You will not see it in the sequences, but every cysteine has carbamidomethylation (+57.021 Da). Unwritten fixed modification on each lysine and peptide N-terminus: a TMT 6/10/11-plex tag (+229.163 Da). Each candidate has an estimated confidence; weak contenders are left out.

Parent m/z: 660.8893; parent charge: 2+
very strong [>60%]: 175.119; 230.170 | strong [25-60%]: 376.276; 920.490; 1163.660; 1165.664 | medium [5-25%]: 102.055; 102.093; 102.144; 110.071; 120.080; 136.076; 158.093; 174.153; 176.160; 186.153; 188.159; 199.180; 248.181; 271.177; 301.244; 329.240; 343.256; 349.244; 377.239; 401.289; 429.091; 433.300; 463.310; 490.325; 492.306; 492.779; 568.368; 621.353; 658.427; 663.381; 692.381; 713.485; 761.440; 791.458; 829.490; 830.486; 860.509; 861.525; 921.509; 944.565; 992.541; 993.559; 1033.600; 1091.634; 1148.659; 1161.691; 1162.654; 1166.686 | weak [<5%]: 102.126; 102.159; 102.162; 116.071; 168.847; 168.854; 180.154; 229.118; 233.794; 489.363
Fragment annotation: 175.12 = y1 +R; 401.29 = y3 +LL; 829.49 = y7; 992.54 = y8 +Y; 329.24 = b1 +V; 492.31 = b2 +Y; 621.35 = b3 +E; 692.38 = b4 +A; 791.46 = b5 +V; 920.49 = b6 +E; 158.09 = y1-NH3; 271.18 = y2-NH3; 301.24 = a1; 102.06 = immonium E; 136.08 = immonium Y; 230.17 = tag ion; 830.49 = y7 M+1
Proposed peptides:
1. VYEAVELLR (prob. 99%)
Mods: only the fixed ones
Calculated mass: 1319.7652 Da
Intensity explained: 45%
Bond coverage: 7 of 8
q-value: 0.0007
Source protein: Gem-associated protein 5 (Gemin5, D3ZGD0)
Taxon: Rattus norvegicus

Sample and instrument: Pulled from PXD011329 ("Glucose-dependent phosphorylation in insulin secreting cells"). Material from Rattus norvegicus was analysed. Experimental condition: strain: INS-1E; material: cell lysate; medium: Krebs-Ringer bicarbonate HEPES buffer; multiplexed conditions: high glucose 16.7 mM and low glucose 2.5 mM at 5, 30 and 60 min. Digest: trypsin. Acquired on LTQ Orbitrap Elite.